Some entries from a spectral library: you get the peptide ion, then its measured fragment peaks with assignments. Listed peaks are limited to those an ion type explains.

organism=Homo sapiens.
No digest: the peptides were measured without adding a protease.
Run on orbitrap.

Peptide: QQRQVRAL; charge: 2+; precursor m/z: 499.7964
mz 998.5852 intens 100 p
mz 586.3677 intens 15 y(5)
mz 796.4540 intens 11 b(6)
mz 725.4425 intens 10 y(6)-17
mz 779.4276 intens 7 b(6)-17
mz 257.1242 intens 6 b(2)
mz 425.7362 intens 5 b(7)-17^2
mz 112.0871 intens 5 immonium R-17
mz 240.0984 intens 5 b(2)-17
mz 640.3531 intens 5 b(5)
mz 434.2505 intens 5 b(7)^2
mz 132.1021 intens 4 y(1)
mz 612.3594 intens 4 a(5)
mz 853.5004 intens 4 y(7)-17
mz 623.3260 intens 4 b(5)-17
mz 524.2580 intens 2 b(4)-17
mz 342.2139 intens 2 y(3)-17
mz 850.4655 intens 2 b(7)-17
mz 359.2405 intens 2 y(3)
mz 541.2836 intens 2 b(4)
mz 458.3085 intens 1 y(4)
mz 622.3417 intens 1 b(5)-18
Confidence: high

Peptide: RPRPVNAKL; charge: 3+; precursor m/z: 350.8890
mz 720.4230 intens 100 b(6)
mz 919.5578 intens 60 b(8)
mz 692.4307 intens 51 a(6)
mz 791.4626 intens 50 b(7)
mz 132.1019 intens 34 y(1)
mz 703.3993 intens 31 b(6)-17
mz 902.5317 intens 22 b(8)-17
mz 393.2357 intens 16 b(3)-17
mz 254.1614 intens 14 b(2)
mz 1050.6509 intens 11 p
mz 589.3564 intens 11 b(5)-17
mz 564.3257 intens 9 internal-PRPVN
mz 303.6954 intens 7 b(5)^2
mz 245.6482 intens 7 b(4)-17^2
mz 774.4390 intens 6 b(7)-17
mz 387.7221 intens 6 b(7)-17^2
mz 205.6347 intens 6 b(3)^2
mz 237.1346 intens 5 b(2)-17
mz 112.0869 intens 5 immonium R-17
mz 260.1969 intens 5 y(2)
mz 635.3607 intens 4 internal-PRPVNA
mz 410.2625 intens 4 b(3)
mz 606.3825 intens 2 b(5)
mz 243.1704 intens 2 y(2)-17
Confidence: high

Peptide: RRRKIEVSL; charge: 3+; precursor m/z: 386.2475
mz 910.6052 intens 100 a(7)
mz 839.5312 intens 72 b(6)
mz 1007.6217 intens 51 b(8)-18
mz 822.5052 intens 47 b(6)-17
mz 1025.6344 intens 43 b(8)
mz 132.1019 intens 40 y(1)
mz 938.5983 intens 19 b(7)
mz 811.5352 intens 17 a(6)
mz 157.1083 intens 12 b(2)^2
mz 219.1338 intens 10 y(2)
mz 469.8043 intens 6 b(7)^2
mz 461.2912 intens 6 b(7)-17^2
mz 355.7487 intens 4 b(5)^2
mz 469.3080 intens 4 b(3)
mz 112.0871 intens 4 immonium R-17
mz 380.2447 intens 4 p-18^3
mz 290.6933 intens 4 b(4)-17^2
mz 290.2010 intens 3 b(4)-18^2
mz 201.1240 intens 3 y(2)-18
mz 235.1586 intens 2 b(3)^2
Confidence: high

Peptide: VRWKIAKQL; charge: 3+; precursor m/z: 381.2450
mz 120.0808 intens 100 b(2)-17^2
mz 570.3506 intens 89 b(4)
mz 239.1504 intens 54 b(2)-17
mz 132.1019 intens 51 y(1)
mz 655.4412 intens 47 a(5)
mz 471.2835 intens 42 internal-RWK
mz 683.4346 intens 38 b(5)
mz 256.1770 intens 35 b(2)
mz 243.1340 intens 25 y(2)-17
mz 159.0915 intens 23 immonium W
mz 754.4732 intens 17 b(6)
mz 726.4776 intens 16 a(6)
mz 441.7887 intens 14 b(7)^2
mz 260.1610 intens 13 y(2)
mz 442.2599 intens 11 b(3)
mz 441.2820 intens 11 y(4)-18
mz 665.4280 intens 6 b(5)-18
mz 497.3067 intens 5 b(8)-17^2
mz 425.2315 intens 5 b(3)-17
Confidence: high

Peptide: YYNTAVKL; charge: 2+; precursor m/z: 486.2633
mz 136.0756 intens 100 immonium Y
mz 299.1391 intens 26 a(2)
mz 260.1973 intens 13 y(2)
mz 287.1352 intens 9 internal-NTA
mz 645.3931 intens 5 y(6)
mz 114.0914 intens 5 y(1)-18
mz 361.1505 intens 4 internal-YNT-18
mz 269.1246 intens 4 internal-NTA-18
mz 808.4578 intens 3 y(7)
mz 132.1018 intens 3 y(1)
mz 243.1705 intens 2 y(2)-17
mz 379.1610 intens 2 internal-YNT
mz 327.1336 intens 2 b(2)
mz 386.2027 intens 2 internal-NTAV
mz 430.3034 intens 2 y(4)
mz 628.3674 intens 2 y(6)-17
mz 531.3503 intens 2 y(5)
mz 450.1984 intens 2 internal-YNTA
mz 272.1611 intens 1 internal-TAV
Confidence: high